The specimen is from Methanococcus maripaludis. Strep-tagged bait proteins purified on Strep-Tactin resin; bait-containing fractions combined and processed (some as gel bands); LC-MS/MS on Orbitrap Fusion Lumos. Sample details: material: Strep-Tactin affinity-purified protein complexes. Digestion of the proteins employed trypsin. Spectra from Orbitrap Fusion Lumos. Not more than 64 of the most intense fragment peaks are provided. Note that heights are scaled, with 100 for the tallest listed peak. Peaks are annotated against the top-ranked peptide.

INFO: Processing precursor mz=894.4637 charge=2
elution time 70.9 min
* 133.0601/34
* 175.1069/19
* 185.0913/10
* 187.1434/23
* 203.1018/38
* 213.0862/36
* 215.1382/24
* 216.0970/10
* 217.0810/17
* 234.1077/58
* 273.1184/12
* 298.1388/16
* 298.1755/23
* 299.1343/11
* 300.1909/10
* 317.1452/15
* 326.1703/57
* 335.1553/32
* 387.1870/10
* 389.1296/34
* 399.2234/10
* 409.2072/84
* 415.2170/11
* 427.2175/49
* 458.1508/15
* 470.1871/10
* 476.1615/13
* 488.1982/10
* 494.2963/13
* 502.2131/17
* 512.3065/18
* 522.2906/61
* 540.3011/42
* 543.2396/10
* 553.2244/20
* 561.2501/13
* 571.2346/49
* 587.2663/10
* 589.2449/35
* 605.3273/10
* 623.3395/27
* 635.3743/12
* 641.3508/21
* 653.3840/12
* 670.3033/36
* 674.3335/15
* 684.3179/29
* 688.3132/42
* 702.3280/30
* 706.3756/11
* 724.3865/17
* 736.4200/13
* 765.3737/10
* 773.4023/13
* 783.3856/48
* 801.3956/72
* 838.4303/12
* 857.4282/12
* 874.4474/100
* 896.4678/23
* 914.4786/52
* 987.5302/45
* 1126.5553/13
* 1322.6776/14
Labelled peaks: {"133.0601": "y1", "234.1077": "y2", "335.1553": "y3", "874.4474": "y8", "987.5302": "y9", "215.1382": "b2", "387.1870": "b4", "502.2131": "b5", "589.2449": "b6", "702.3280": "b7", "801.3956": "b8", "914.4786": "b9", "1126.5553": "b11", "216.0970": "y2-H2O", "217.0810": "y2-NH3", "317.1452": "y3-H2O", "857.4282": "y8-NH3", "571.2346": "b6-H2O", "684.3179": "b7-H2O", "783.3856": "b8-H2O", "896.4678": "b9-H2O", "1322.6776": "b13-H2O", "187.1434": "a2", "561.2501": "a6", "674.3335": "a7", "773.4023": "a8", "175.1069": "int(TT-CO)", "185.0913": "int(PD-CO)", "203.1018": "int(TT)", "213.0862": "int(PD)", "300.1909": "int(SIV)", "326.1703": "int(LPD)", "389.1296": "int(TGDD)", "415.2170": "int(DSIV)", "427.2175": "int(PDLT)", "540.3011": "int(PDLTI)", "641.3508": "int(PDLTIT)"}
Interpretation: ITGDDSIVLPDLTITTN
Estimated confidence: 99%
Alternatives: -
Modifications: none
Elemental formula: C77H130N18O30
Error: -4.0 ppm
Share of listed intensity explained: 68%
Protein: Methanogen extracellular protein (TIGR04279 family) (MMP0369, Q6M0A2)
Residues: 347-363
Organism: Methanococcus maripaludis
Stretches of unproven order: I1-T2, G3-D4, P10-D11, L12-I14